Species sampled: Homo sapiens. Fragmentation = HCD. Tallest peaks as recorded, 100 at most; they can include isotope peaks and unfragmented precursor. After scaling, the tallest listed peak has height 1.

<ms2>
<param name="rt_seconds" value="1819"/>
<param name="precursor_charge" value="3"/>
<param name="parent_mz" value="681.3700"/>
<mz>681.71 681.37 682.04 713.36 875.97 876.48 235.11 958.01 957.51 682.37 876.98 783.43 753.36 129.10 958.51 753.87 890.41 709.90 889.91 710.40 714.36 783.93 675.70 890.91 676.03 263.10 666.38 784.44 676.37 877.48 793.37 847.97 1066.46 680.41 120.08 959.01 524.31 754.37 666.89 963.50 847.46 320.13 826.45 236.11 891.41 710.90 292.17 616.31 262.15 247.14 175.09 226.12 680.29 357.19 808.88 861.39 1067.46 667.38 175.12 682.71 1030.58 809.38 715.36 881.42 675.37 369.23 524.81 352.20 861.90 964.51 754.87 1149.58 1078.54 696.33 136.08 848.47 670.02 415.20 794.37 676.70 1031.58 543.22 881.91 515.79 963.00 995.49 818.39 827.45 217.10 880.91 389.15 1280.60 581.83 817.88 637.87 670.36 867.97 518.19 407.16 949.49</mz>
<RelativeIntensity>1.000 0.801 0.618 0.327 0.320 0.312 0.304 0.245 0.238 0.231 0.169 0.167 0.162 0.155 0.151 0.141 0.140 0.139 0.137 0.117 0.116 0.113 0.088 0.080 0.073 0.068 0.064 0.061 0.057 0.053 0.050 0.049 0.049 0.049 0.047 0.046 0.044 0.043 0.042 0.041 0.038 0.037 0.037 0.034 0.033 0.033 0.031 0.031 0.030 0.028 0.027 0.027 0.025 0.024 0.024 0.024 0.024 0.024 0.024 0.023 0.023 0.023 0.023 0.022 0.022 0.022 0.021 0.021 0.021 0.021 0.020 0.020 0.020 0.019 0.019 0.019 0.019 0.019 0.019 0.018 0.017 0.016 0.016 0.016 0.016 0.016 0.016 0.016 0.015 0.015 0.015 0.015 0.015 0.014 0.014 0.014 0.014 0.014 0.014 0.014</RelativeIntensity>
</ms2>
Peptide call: KYGQFSGLNPGGRPITPPR (99%)
Modifications: none; Chemical formula: C92H144N28O25; Precursor mass error: +1.2 ppm
Peaks accounted for:
| m/z | ion |
|---|---|
| 120.08 | F immonium |
| 136.08 | Y immonium |
| 175.12 | y(1) |
| 217.10 | internal FS-H2O |
| 235.11 | internal FS |
| 236.11 | internal FS M+1 |
| 292.17 | b(2) |
| 352.20 | y(3)-NH3 |
| 369.23 | y(3) |
| 515.79 | y(10)-NH3 2+ |
| 524.31 | y(10) 2+ |
| 524.81 | y(10) 2+ M+1 |
| 637.87 | y(12) 2+ |
| 666.38 | y(13) 2+ |
| 666.89 | y(13) 2+ M+1 |
| 675.37 | prec-H2O 3+ |
| 675.70 | prec-NH3 3+ |
| 676.03 | prec-NH3 3+ M+1 |
| 676.37 | prec-NH3 3+ M+2 |
| 676.70 | prec-NH3 3+ M+3 |
| 681.37 | prec 3+ |
| 681.71 | prec 3+ M+1 |
| 682.04 | prec 3+ M+2 |
| 682.37 | prec 3+ M+3 |
| 709.90 | y(14) 2+ |
| 710.40 | y(14) 2+ M+1 |
| 710.90 | y(14) 2+ M+2 |
| 783.43 | y(15) 2+ |
| 783.93 | y(15) 2+ M+1 |
| 784.44 | y(15) 2+ M+2 |
| 847.46 | y(16) 2+ |
| 847.97 | y(16) 2+ M+1 |
| 848.47 | y(16) 2+ M+2 |
| 875.97 | y(17) 2+ |
| 876.48 | y(17) 2+ M+1 |
| 876.98 | y(17) 2+ M+2 |
| 877.48 | y(17) 2+ M+3 |
| 957.51 | y(18) 2+ |
| 958.01 | y(18) 2+ M+1 |
| 958.51 | y(18) 2+ M+2 |
| 959.01 | y(18) 2+ M+3 |
| 995.49 | b(9) |
| 1030.58 | y(10)-NH3 |
| 1149.58 | b(11) |
Probably co-isolated: DFGSEPQMADHLPPQESR, 3+, precursor 680.98. Ions: y(2) 262.15, b(2) 263.10, b(3) 320.13, b(4) 407.16, y(5) 616.31, y(6) 713.36, y(7) 826.45, y(8) 963.50, y(9) 1078.54, y(11) 1280.60